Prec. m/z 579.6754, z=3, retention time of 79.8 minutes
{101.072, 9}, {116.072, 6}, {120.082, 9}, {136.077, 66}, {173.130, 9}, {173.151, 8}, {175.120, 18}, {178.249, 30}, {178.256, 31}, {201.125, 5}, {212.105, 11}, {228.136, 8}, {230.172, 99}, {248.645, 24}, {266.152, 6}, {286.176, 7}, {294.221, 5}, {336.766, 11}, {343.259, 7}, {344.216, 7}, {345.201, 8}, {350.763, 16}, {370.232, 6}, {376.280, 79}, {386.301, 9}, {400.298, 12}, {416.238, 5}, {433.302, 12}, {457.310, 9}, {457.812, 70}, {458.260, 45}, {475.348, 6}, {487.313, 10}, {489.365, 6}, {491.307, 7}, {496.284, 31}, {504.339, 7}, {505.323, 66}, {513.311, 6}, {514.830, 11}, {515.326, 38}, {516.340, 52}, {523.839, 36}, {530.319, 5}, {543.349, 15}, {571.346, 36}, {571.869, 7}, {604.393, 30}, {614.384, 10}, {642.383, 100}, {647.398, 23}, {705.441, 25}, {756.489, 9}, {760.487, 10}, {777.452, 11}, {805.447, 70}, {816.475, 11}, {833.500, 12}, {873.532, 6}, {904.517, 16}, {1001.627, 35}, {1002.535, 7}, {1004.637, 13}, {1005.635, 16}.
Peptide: [TMT6plex]-NNLAYVQTVEK[TMT6plex] (prob. 99%)
Mass error: +9.7 ppm; Taxon: Desulfitobacterium hafniense; Measured neutral mass: 1736.004 Da; Order taken from the database: none
Peak assignments: y1 376.280 | y2 505.323 | y3 604.393 | y4 705.441 | y5 833.500 | b1 344.216 | b2 458.260 | b3 571.346 | b4 642.383 | b5 805.447 | b6 904.517 | y2-18 487.313 | y5-17 816.475 | a3 543.349 | a4 614.384 | a5 777.452 | TV-28 internal 173.130 | TV internal 201.125 | NL internal 228.136 | imm. Q 101.072 | imm. Y 136.077 | cleaved tag 230.172

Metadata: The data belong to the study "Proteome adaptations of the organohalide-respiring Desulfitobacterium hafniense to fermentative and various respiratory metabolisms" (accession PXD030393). Sample species: Desulfitobacterium hafniense DCB-2. Sample details: strain: DCB-2; material: cells; extract: OFF-Gel peptide fraction; fraction: 06. Proteins were subjected to digestion with trypsin. Instrument: Orbitrap Fusion Lumos (fragmentation by HCD).